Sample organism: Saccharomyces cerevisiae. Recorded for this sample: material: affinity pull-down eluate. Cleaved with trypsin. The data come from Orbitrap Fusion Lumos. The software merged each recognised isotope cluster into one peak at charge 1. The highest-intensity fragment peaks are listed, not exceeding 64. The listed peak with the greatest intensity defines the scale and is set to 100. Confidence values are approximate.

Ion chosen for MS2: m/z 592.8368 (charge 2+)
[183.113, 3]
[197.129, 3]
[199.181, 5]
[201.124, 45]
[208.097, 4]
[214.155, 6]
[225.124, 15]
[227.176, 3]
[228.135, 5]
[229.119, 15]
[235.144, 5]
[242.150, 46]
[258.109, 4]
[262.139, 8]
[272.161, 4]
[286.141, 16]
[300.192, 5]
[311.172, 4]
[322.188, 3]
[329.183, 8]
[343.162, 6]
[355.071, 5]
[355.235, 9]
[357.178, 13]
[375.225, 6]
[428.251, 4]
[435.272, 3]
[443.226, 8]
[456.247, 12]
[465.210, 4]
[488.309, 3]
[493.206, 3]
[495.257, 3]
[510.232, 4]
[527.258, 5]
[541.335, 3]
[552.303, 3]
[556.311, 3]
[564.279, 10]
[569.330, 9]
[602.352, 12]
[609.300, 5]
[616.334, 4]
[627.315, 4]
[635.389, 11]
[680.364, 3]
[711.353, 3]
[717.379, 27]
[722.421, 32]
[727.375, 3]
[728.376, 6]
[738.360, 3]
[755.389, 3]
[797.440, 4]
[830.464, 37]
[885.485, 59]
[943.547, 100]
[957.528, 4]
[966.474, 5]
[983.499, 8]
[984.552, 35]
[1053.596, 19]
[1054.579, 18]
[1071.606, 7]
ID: SLVYSSILFR
Estimated confidence: 99%
Modified residues: none
Monoisotopic mass: 1183.6601 Da
Cleavages seen: 6 of 9
Precursor neutral mass: 1183.659 Da
Stretches of unproven order: S1-L2, S6-I7, F9-R10
Ions assigned:
ion	m/z
b2-H2O	183.113
b2	201.124
b3	300.192
y2	322.188
y3	435.272
y5	635.389
y6	722.421
y7	885.485
y8	984.552